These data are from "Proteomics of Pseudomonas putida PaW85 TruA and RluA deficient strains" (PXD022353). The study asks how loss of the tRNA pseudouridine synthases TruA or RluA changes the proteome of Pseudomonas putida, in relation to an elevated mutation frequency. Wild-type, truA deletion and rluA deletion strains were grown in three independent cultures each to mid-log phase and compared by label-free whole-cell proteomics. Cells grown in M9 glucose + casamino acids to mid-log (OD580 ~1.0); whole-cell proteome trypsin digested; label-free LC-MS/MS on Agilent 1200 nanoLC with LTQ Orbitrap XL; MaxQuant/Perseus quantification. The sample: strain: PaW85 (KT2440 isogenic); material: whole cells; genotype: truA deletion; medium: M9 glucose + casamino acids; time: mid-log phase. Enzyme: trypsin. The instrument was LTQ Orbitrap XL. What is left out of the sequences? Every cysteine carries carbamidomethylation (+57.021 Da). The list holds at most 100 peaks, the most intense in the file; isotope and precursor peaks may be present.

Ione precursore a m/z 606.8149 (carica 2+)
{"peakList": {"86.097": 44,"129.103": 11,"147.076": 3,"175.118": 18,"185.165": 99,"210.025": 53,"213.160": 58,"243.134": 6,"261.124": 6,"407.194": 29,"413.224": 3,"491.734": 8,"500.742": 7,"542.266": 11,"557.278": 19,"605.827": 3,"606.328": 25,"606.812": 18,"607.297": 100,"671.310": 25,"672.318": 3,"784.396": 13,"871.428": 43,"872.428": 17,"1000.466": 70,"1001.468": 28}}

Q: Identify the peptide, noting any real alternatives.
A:
1. VLESLEETHR (very strong)

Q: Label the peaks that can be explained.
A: 86.097: L/I immonium, 175.118: y1, 185.165: a2, 213.160: b2, 243.134: internal LE, 413.224: y3, 491.734: y8-H2O(2+), 500.742: y8(2+), 542.266: y4, 557.278: y9(2+), 606.812: parent(2+), 671.310: y5, 672.318: y5 isotope, 784.396: y6, 871.428: y7, 872.428: y7 isotope, 1000.466: y8, 1001.468: y8 isotope

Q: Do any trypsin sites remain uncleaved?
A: There are none.

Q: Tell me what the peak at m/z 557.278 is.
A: The identity of the m/z 557.278 peak is y9(2+): the last 9 residues (LESLEETHR), charge 2+.

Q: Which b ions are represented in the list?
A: b2.